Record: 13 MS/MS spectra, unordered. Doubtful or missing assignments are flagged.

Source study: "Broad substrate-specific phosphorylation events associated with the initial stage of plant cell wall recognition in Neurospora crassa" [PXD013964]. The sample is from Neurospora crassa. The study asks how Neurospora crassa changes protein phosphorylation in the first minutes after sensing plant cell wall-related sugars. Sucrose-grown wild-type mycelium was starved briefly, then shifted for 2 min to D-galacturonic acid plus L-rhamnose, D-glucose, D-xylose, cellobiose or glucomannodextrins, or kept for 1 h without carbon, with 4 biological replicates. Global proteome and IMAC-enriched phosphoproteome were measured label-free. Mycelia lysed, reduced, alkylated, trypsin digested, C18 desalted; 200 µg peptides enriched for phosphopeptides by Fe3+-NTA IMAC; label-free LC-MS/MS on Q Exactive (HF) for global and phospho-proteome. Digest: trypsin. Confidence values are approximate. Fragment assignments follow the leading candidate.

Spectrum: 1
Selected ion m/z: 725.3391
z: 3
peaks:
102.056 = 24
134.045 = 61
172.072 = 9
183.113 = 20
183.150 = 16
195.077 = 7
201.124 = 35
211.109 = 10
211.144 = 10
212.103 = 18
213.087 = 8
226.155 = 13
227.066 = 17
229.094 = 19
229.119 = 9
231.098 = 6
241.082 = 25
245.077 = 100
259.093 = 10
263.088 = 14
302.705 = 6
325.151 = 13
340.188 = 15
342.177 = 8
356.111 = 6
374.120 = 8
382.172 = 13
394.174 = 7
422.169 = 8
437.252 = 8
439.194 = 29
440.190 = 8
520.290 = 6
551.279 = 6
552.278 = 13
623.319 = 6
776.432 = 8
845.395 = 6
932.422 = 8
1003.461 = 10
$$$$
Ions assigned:
y1 +D 134.045
y2 +E 263.088
b2 +EV 229.119
y2-H2O 245.077
y3-H2O 374.120
b2-H2O 211.109
b3-H2O 325.151
b4-H2O 382.172
b5-H2O 439.194
b6-H2O 552.278
b7-H2O 623.319
a1 102.056
a2 201.124
int NG 172.072
int PL-CO 183.150
int PL 211.144
int PN 212.103
int PK 226.155
int NGG 229.094
int EE-CO 231.098
int EE-H2O 241.082
int EE 259.093
int PLE 340.188
int NGGL 342.177
int PKPN 437.252
int PNPLE 551.279
ID: EVNGGLASGVAT[Phospho]PKPNPLEED
Confidence in the match: possible
Other candidates: n/a
Observed mass: 2172.995 Da

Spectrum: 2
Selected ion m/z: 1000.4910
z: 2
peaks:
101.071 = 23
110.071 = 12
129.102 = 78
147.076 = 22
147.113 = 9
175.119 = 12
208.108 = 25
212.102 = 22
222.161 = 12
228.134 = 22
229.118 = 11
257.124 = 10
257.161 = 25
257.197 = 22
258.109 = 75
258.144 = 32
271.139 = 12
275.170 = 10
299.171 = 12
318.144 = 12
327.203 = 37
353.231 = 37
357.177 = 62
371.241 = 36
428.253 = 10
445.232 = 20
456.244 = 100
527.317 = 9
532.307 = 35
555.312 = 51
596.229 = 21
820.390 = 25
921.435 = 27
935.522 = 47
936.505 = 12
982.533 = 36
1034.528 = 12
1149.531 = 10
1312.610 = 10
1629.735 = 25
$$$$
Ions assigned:
y1 +K 147.113
y2 +Q 275.170
y5 +SGL 532.307
y7 +C[Carbamidomethyl]Q 820.390
y8 +T 921.435
y9 +L 1034.528
y11 +YD 1312.610
y14 +PGY 1629.735
b2 +KK 257.197
b3 +N 371.241
y1-H2O 129.102
y2-H2O 257.161
y2-NH3 258.144
y4-NH3 428.253
b3-H2O 353.231
int GLQ 299.171
int PGY 318.144
int PGYYD 596.229
imm(Q) 101.071
ID: KKNPGYYDLTC[Carbamidomethyl]QSGLQK
Confidence in the match: probable
Other candidates: n/a
Modifications: carbamidomethylation on C11; Matched intensity: 43%; From protein: Large ribosomal subunit protein uL10m (mrpl11, Q7RZ62); Observed mass: 1998.967 Da

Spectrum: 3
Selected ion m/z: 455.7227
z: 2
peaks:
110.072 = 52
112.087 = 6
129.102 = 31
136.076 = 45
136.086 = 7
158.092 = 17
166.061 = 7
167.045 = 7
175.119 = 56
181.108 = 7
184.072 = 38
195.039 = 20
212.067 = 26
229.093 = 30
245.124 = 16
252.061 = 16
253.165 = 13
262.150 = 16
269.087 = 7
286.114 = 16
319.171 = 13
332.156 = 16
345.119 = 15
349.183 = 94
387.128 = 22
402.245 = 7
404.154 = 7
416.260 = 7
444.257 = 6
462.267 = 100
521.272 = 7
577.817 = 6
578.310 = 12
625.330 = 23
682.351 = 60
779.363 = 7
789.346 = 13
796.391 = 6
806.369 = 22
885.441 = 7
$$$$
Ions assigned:
y1 +R 175.119
y2 +S 262.150
y3 +S 349.183
y4 +I 462.267
y5 +Y 625.330
y6 +G 682.351
y7 +N 796.391
b2 +NN 229.093
b3 +G 286.114
y1-NH3 158.092
y2-NH3 245.124
y3-NH3 332.156
y4-H2O 444.257
y7-NH3 779.363
b2-NH3 212.067
b3-NH3 269.087
imm(R-NH3) 112.087
imm(Y) 136.076
ID: NNGYISSR
Confidence in the match: confident
Other candidates: n/a
Modifications: none; Matched intensity: 62%; From protein: Pyruvate kinase (ace-8, Q7RVA8); Observed mass: 909.431 Da

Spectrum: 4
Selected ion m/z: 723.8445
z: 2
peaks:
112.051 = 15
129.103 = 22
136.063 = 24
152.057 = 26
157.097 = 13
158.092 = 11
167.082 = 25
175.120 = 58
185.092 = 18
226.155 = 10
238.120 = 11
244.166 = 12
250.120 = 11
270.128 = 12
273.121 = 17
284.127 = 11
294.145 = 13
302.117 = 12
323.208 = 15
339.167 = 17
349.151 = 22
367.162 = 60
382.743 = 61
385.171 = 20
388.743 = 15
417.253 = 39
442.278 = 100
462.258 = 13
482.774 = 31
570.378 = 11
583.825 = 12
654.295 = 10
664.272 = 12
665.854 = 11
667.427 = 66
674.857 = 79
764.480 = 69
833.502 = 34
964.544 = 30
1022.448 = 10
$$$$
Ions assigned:
y1 +R 175.120
y4 +PAV 442.278
y5 +K 570.378
y6 +P 667.427
y7 +P 764.480
y7^2 382.743
b3 +[Gln->pyro-Glu]-QAT 284.127
b4 +T 385.171
y1-NH3 158.092
y8-H3PO4 833.502
y8-H3PO4^2 417.253
y9-H3PO4 964.544
y9-H3PO4^2 482.774
y11-H3PO4^2 583.825
b4-H2O 367.162
precursor-H3PO4^2 674.857
int PK 226.155
int PPK 323.208
ID: [Gln->pyro-Glu]-QATTMS[Phospho]PPKPAVR
Confidence in the match: confident
Other candidates: n/a
Modifications: cyclisation to pyroglutamate on the N-terminus and phosphorylation on S6; Matched intensity: 68%; From protein: Stress activated MAP kinase interacting protein Sin1 (NCU00324, Q7RZP0); Observed mass: 1445.674 Da

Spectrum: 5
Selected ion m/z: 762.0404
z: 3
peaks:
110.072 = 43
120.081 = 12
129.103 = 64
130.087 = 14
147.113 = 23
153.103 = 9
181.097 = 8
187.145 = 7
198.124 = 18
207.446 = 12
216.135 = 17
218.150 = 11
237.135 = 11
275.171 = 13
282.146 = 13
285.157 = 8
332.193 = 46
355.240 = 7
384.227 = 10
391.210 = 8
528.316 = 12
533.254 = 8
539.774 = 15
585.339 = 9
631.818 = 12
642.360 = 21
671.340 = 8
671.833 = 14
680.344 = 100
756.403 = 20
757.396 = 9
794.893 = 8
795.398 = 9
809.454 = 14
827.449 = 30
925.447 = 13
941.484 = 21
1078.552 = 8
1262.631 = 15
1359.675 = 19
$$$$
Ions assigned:
y1 +K 147.113
y2 +A 218.150
y3 +G 275.171
y4 +G 332.193
y6 +PV 528.316
y7 +G 585.339
y8 +G 642.360
y9 +N 756.403
y10 +A 827.449
y11 +N 941.484
y12 +H 1078.552
y12^2 539.774
y14 +PS 1262.631
y14^2 631.818
y15 +P 1359.675
y15^2 680.344
y18^2 +SAA 794.893
b2 +KS 216.135
b9 925.447
y1-H2O 129.103
y1-NH3 130.087
y15-H2O^2 671.340
y15-NH3^2 671.833
b2-H2O 198.124
b3-H3PO4 285.157
b4-H3PO4 384.227
int PPS 282.146
imm(H) 110.072
y18^2 isotope 795.398
ID: KSS[Phospho]VTISAAPPSHNANGGPVGGAK
Confidence in the match: likely
Other candidates: KS[Phospho]SVTISAAPPSHNANGGPVGGAK - unlikely; KSSVT[Phospho]ISAAPPSHNANGGPVGGAK - unlikely
From protein: MIF4G domain-containing protein (NCU07868, U9WGE0); Observed mass: 2283.099 Da

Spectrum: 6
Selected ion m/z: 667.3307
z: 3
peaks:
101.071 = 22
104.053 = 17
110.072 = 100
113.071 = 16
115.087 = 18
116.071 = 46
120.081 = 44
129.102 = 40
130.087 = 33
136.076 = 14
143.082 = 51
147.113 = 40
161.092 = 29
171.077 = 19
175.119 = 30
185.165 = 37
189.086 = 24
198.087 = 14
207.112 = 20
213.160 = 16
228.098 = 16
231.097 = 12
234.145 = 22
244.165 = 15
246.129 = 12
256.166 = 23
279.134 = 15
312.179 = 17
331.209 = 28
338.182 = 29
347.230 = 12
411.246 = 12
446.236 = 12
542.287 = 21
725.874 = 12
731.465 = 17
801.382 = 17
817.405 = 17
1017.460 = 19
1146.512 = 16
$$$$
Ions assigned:
y1 +K 147.113
b2 +ST 189.086
y1-H2O 129.102
y1-NH3 130.087
b2-H2O 171.077
b3-H2O 228.098
a2 161.092
imm(H) 110.072
imm(F) 120.081
ID: STGSAFHGFVRDEFTTLK
Confidence in the match: possible
Other candidates: n/a
Observed mass: 1998.970 Da

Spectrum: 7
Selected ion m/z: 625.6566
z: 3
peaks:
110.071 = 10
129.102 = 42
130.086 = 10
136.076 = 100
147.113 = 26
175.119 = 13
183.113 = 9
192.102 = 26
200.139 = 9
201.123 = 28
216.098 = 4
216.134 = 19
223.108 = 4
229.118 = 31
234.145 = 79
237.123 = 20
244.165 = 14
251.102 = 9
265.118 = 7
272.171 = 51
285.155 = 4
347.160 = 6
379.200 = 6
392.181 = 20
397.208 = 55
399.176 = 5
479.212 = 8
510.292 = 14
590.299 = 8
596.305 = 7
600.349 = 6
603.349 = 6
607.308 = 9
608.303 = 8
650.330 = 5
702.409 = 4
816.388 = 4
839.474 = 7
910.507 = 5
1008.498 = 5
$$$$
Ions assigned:
y1 +K 147.113
y2 +P 244.165
y6 603.349
y7 +V 702.409
y8 +H 839.474
y9 +A 910.507
b2 +YT 265.118
y1-H2O 129.102
y1-NH3 130.086
a2 237.123
int VNA 285.155
imm(H) 110.071
imm(Y) 136.076
ID: YTSDVNATLAHVGSSKPK
Confidence in the match: probable
Other candidates: n/a
Modifications: none; Matched intensity: 36%; From protein: Probable Xaa-Pro aminopeptidase NCU11288 (NCU11288, A7UWH7); Observed mass: 1873.948 Da

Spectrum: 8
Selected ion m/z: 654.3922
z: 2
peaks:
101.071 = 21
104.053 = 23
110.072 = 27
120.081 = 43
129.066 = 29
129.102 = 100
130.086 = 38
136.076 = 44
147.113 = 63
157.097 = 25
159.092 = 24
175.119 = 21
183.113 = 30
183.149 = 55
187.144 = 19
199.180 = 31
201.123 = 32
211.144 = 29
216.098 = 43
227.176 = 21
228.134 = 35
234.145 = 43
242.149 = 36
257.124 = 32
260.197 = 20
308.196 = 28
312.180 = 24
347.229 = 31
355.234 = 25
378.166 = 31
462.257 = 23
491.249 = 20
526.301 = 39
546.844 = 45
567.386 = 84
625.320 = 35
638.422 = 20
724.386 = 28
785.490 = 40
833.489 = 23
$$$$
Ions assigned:
y1 +K 147.113
y2 +L 260.197
y5 +PPI 567.386
y6 +A 638.422
y7 +F 785.490
y10^2 +PPI 546.844
b2 +TN 216.098
y1-H2O 129.102
y1-NH3 130.086
int PPI 308.196
int PPIFA 526.301
imm(F) 120.081
ID: TNPPIFAPPILK
Confidence in the match: confident
Other candidates: n/a
Modifications: none; Matched intensity: 41%; From protein: Glutathione S-transferase (NCU04676, Q1K6E9); Observed mass: 1306.770 Da

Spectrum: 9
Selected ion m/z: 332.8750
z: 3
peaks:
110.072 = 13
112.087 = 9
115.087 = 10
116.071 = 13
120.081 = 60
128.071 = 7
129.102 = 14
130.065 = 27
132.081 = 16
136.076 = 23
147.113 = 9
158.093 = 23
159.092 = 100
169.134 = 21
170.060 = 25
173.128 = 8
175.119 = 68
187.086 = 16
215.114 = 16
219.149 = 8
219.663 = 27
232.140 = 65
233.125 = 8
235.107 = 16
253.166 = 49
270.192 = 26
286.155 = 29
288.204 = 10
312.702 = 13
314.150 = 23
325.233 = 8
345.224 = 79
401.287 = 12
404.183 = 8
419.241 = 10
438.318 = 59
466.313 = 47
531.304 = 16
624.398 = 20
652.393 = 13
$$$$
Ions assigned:
y1 +R 175.119
y2 +G 232.140
y3 +L 345.224
y4 +W 531.304
b2 +LR 270.192
b4 +PV 466.313
b5 +W 652.393
y1-NH3 158.093
y2-NH3 215.114
b2-NH3 253.166
a4 438.318
a5 624.398
int VW 286.155
imm(R-NH3) 112.087
imm(W) 159.092
ID: LRPVWLGR
Confidence in the match: confident
Other candidates: n/a
Modifications: none; Matched intensity: 60%; From protein: Enoyl reductase (ER) domain-containing protein (NCU08768, Q1K4V0); Observed mass: 995.603 Da

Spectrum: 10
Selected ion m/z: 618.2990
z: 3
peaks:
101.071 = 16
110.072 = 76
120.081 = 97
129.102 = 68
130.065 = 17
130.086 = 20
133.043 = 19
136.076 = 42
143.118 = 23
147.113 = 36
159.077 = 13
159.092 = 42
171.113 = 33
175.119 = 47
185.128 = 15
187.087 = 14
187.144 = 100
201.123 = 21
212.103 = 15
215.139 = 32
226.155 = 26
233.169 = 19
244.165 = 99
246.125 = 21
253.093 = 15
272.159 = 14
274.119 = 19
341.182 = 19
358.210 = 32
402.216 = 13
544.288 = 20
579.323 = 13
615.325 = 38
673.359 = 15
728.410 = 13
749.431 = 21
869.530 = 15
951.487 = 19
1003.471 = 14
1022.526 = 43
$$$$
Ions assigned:
y1 +K 147.113
y2 +P 244.165
y3 +N 358.210
y4 +W 544.288
y5 +A 615.325
y6 +L 728.410
y8 +DC[Carbamidomethyl] 1003.471
b2 +LG 171.113
b3 +T 272.159
y1-H2O 129.102
y1-NH3 130.086
y2-H2O 226.155
y3-NH3 341.182
a2 143.118
imm(H) 110.072
imm(C(cam)) 133.043
imm(W) 159.092
ID: LGTAAAHDIDC[Carbamidomethyl]LAWNPK
Confidence in the match: probable
Other candidates: n/a
Modifications: carbamidomethylation on C11; Matched intensity: 48%; From protein: Protein transport protein sec31 (sec31, Q873A1); Observed mass: 1851.875 Da

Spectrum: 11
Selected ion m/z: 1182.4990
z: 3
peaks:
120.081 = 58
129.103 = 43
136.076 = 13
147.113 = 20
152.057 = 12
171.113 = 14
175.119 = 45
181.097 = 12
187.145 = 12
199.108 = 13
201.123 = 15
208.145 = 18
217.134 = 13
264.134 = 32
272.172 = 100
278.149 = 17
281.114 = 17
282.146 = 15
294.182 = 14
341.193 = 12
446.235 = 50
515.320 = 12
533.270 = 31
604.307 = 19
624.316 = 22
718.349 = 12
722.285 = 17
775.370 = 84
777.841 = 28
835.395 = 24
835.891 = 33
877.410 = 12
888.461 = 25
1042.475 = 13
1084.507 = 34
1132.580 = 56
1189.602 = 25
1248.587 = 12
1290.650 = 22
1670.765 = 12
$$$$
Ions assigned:
y1 +R 175.119
y4 +PSS 446.235
y5 +S 533.270
y6 +A 604.307
y7 +N 718.349
y8 +G 775.370
y9 +L 888.461
y11 +PF 1132.580
y12 +G 1189.602
y13 +T 1290.650
int LG 171.113
imm(F) 120.081
ID: GTDGDDNDS[Phospho]LKDELNNDDLETGPFLGNASPSSR
Confidence in the match: possible
Other candidates: GT[Phospho]DGDDNDSLKDELNNDDLETGPFLGNASPSSR - unlikely
From protein: Probable dipeptidyl-aminopeptidase B (dapB, Q7SHU8); Observed mass: 3544.475 Da

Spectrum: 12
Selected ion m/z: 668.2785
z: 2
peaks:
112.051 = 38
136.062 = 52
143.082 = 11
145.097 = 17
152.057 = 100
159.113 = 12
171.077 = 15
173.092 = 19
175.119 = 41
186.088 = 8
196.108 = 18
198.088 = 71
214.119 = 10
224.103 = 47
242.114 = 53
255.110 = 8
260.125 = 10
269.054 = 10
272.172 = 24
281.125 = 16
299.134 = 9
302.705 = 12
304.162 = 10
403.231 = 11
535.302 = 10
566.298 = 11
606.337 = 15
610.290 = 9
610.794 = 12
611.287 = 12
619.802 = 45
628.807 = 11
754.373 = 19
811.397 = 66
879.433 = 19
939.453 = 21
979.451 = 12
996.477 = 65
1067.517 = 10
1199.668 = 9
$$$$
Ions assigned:
y1 +R 175.119
y2 +E 304.162
y3 +V 403.231
y4 +Y 566.298
y6 +ST 754.373
y7 +G 811.397
y8 +Q 939.453
y9 +G 996.477
y10 +A 1067.517
b2 +S[Phospho]T 269.054
y9-NH3 979.451
b2-H3PO4 171.077
b3-H3PO4 242.114
b4-H3PO4 299.134
ID: S[Phospho]TAGQGSTYVER
Confidence in the match: likely
Other candidates: ST[Phospho]AGQGSTYVER - unlikely
From protein: DUF3824 domain-containing protein (NCU08957, Q7S799); Observed mass: 1334.542 Da

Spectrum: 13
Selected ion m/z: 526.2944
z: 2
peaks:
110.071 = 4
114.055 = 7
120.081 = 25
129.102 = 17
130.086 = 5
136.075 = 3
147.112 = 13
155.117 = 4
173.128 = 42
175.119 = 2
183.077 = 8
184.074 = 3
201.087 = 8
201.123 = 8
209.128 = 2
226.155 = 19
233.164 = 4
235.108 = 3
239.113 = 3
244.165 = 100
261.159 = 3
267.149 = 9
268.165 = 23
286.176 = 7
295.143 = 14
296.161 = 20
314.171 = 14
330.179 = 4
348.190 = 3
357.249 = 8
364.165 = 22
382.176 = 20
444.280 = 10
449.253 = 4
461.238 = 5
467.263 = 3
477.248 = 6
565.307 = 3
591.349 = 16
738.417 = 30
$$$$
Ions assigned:
y1 +K 147.112
y2 +P 244.165
y3 +L 357.249
y4 +S 444.280
y5 +F 591.349
y6 +F 738.417
b1 +[Acetyl]-A 114.055
b2 +S 201.087
b3 +I 314.171
b4 +F 461.238
y1-H2O 129.102
y1-NH3 130.086
y2-H2O 226.155
b2-H2O 183.077
b3-H2O 296.161
a3 286.176
int SI-CO 173.128
int SI 201.123
int IF-CO 233.164
int FS 235.108
int IF 261.159
int FF-CO 267.149
int FF 295.143
int SIF-H2O 330.179
int SIF 348.190
int FFS-H2O 364.165
int FFS 382.176
imm(F) 120.081
ID: [Acetyl]-ASIFFSLPK
Confidence in the match: confident
Other candidates: n/a
Modifications: acetylation on the N-terminus; Matched intensity: 88%; From protein: Elongation of fatty acids protein (NCU08976, Q7S2Z3); Observed mass: 1050.574 Da